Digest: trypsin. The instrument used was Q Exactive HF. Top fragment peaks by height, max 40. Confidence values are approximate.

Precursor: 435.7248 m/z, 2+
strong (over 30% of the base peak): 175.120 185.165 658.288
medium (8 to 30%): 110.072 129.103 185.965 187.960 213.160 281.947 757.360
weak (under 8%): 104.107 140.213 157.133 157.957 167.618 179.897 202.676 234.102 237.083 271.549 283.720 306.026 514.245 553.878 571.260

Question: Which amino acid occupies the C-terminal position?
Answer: Arginine (R).

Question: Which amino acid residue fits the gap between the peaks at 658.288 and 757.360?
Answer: Spacing 99.072 -> valine (V), residue mass 99.068.

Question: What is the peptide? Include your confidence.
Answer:
  IVSGSHDR, probability 0.99

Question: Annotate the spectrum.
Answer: y1 175.120 | y5 571.260 | y6 658.288 | y7 757.360 | b2 213.160 | a2 185.165 | immonium H 110.072

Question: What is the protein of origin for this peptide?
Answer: Autophagy-related protein 16-1 (ATG16L1, Q676U5), residues 423 to 430.